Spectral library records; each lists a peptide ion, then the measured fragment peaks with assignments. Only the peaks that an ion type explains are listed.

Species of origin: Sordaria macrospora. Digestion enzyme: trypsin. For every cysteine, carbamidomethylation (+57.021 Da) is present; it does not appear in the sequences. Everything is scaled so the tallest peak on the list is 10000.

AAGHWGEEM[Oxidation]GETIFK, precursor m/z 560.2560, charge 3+
120.081=2260 [F immonium]
129.102=2917 [y1-H2O]
130.086=2452 [y1-NH3]
143.082=1996 [b2]
147.112=4333 [y1]
159.091=664 [W immonium]
167.092=783 [int. GH-CO]
187.071=574 [int. GE]
187.144=810 [int. TI-CO]
195.089=2747 [int. GH]
213.087=913 [int. ET-H2O]
215.139=707 [int. TI]
231.097=538 [int. ET]
266.124=1741 [int. AGH]
270.108=1204 [int. GET-H2O]
276.170=927 [y2-H2O]
288.120=1306 [int. GET]
294.181=7109 [y2]
309.166=1589 [a4]
337.160=2404 [b4]
381.166=1198 [int. GHW]
407.265=1283 [y3]
452.201=1064 [int. AGHW]
495.244=1155 [a5]
508.313=3733 [y4]
523.238=2062 [b5]
580.261=1364 [b6]
637.349=1114 [y5]
681.305=660 [a7]
691.287=566 [b7-H2O]
694.378=10000 [y6]
709.304=4353 [b7]
777.415=1415 [y7-CH4SO]
810.351=722 [a8]
820.336=1038 [b8-H2O]
838.348=3499 [b8]
841.409=1815 [y7]
1092.511=927 [y10-CH4SO]
1156.516=455 [y10]
Assignment confidence: 99%

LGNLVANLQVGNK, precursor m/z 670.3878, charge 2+
129.102=751 [y1-H2O]
130.086=143 [y1-NH3]
147.113=298 [y1]
171.112=832 [b2]
172.072=468 [int. GN]
185.165=265 [int. LV-CO]
186.087=244 [int. AN]
200.139=1049 [int. NL-CO]
213.159=364 [int. LV]
228.134=744 [int. NL]
242.150=116 [int. LQ]
244.128=159 [y2-NH3]
257.160=407 [a3]
261.156=435 [y2]
285.155=7344 [b3]
299.172=310 [int. ANL]
318.177=2019 [y3]
327.201=361 [int. NLV]
356.191=312 [int. NLQ]
370.244=3062 [a4]
381.213=272 [b4-NH3]
384.226=618 [int. GNLV]
398.239=2209 [b4]
417.244=2031 [y4]
427.231=481 [int. ANLQ]
455.258=204 [int. NLQV]
469.314=609 [a5]
480.281=608 [b5-NH3]
497.307=635 [b5]
528.277=588 [y5-NH3]
545.307=763 [y5]
551.317=114 [b6-NH3]
658.386=1185 [y6]
665.358=134 [b7-NH3]
772.429=2654 [y7]
778.444=189 [b8-NH3]
826.437=556 [y8-NH3]
843.467=10000 [y8]
942.533=6294 [y9]
1055.616=1057 [y10]
1226.692=334 [y12]
Assignment confidence: 99%